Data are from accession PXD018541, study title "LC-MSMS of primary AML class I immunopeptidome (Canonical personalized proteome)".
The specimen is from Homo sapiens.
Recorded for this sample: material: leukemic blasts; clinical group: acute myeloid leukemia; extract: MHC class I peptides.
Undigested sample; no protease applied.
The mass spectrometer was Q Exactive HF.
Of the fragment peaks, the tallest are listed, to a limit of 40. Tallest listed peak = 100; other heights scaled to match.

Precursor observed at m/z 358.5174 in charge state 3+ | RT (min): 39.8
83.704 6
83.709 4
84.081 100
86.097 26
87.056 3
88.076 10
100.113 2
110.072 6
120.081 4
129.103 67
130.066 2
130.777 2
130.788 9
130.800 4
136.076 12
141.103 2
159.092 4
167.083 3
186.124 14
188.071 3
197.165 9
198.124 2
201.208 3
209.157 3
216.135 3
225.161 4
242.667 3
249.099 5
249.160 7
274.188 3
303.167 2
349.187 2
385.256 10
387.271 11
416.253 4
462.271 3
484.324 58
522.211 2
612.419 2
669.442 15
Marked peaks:
216.135	b2 +KS
303.167	b3 +S
416.253	b4 +L
198.124	b2-H2O
84.081	imm K-NH3
86.097	imm L/I
110.072	imm H
159.092	imm W
Likeliest peptide: KSSLTQHSW - 90%
Error: +0.2 ppm
Bond coverage: 3 of 8
Species: Homo sapiens
Measured neutral mass: 1072.530 Da
Order taken from the database: K1-S2, T5-W9
Probably co-isolated: KLYGKPIRV (3+, m/z 358.57): y2 274.188, y3 387.271, b4 462.271, y4 484.324, y5 612.419, y6 669.442